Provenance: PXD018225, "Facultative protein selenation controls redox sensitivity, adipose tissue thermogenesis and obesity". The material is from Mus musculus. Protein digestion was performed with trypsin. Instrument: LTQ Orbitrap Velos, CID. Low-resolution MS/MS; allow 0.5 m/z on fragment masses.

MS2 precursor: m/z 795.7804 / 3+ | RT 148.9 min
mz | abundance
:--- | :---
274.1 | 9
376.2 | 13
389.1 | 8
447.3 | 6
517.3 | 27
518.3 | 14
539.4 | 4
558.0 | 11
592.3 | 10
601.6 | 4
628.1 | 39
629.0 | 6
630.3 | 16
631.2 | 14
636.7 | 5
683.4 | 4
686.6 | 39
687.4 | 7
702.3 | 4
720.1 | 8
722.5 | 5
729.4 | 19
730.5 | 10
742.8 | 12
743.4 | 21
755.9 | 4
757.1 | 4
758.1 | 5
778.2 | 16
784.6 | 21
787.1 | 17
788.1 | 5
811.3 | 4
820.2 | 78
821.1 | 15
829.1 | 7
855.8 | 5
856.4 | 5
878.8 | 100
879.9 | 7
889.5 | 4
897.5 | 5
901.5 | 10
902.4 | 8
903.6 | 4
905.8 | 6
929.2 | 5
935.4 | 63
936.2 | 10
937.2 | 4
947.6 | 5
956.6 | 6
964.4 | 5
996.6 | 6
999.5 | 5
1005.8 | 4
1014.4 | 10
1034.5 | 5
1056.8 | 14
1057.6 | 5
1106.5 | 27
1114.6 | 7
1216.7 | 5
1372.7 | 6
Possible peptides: {"[TMT6plex]-N[Deamidated]TTPDELLSAVLTAVLQDVR": 0.85}
Mods: a TMT 6/10/11-plex tag on the N-terminus and deamidation on N1 | Elemental formula: C101[13C]4H178N25[15N]O36 | Monoisotopic mass: 2384.3002 Da | Mass error: +8.0 ppm | Protein match: 3-ketoacyl-CoA thiolase A, peroxisomal (Acaa1a, Q921H8) | Order taken from the database: N1-L8, S9-V11, T13-A14
Annotation: 274.1 is y_2, 389.1 is y_3, 517.3 is y_4, 630.3 is y_5, 729.4 is y_6, 901.5 is y_8, 1114.6 is b_8, 686.6 is b_11++, 742.8 is b_12++, 829.1 is b_14++, 878.8 is b_15++, 935.4 is b_16++, 1056.8 is b_18++, 1106.5 is b_19++, 996.6 is y_9-H2O, 784.6 is b_13-H2O++, 820.2 is b_14-H2O++, 628.1 is b_10-H2O++ or y_12-NH3++, 730.5 is y_6 iso1